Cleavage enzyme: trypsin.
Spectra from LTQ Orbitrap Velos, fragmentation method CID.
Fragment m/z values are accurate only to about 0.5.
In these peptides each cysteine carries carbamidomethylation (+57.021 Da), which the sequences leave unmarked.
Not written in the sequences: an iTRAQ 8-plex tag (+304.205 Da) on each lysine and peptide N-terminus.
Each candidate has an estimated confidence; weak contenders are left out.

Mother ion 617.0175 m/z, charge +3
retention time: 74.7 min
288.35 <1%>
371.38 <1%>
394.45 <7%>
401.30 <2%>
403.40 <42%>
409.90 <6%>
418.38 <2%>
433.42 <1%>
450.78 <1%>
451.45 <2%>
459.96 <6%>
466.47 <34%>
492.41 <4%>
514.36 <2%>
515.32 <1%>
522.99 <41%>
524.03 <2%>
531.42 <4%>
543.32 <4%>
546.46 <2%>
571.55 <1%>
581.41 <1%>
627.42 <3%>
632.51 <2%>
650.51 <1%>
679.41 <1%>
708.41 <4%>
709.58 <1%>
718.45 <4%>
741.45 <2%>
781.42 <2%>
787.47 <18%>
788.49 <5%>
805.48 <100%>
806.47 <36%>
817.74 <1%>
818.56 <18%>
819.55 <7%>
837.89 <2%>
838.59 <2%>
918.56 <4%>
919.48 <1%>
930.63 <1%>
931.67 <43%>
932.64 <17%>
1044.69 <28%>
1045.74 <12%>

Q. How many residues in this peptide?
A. 14 residues in total.

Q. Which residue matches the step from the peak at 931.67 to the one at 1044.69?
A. The gap equals 113.02 and corresponds to leucine or isoleucine (L/I), which has a residue mass of 113.08.

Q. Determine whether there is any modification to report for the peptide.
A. Yes. Mods: oxidation on M12.

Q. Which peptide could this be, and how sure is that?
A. LLTGELLPTDGM(ox)IR, probability 0.99

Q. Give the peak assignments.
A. y4 at 492.41; y6 at 708.41; y7 at 805.48; y7++ at 403.40; y8 at 918.56; y8++ at 459.96; b2 at 531.42; b5 at 818.56; b5++ at 409.90; b6 at 931.67; b6++ at 466.47; b7 at 1044.69; b7++ at 522.99; b13++ at 837.89; y7-H2O at 787.47; y7-H2O++ at 394.45; y6 isotope at 709.58; y7-H2O isotope at 788.49; y7 isotope at 806.47; b5 isotope at 819.55; y8 isotope at 919.48; b6 isotope at 932.64; b7 isotope at 1045.74

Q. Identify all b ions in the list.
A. b2, b5, b6, b7 and b13.

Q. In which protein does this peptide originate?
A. ATP binding cassette subfamily F member 2 (Abcf2, A0A096MIV5, Rattus norvegicus), residues 446 to 459 (not unique: other genes encoding it, 1).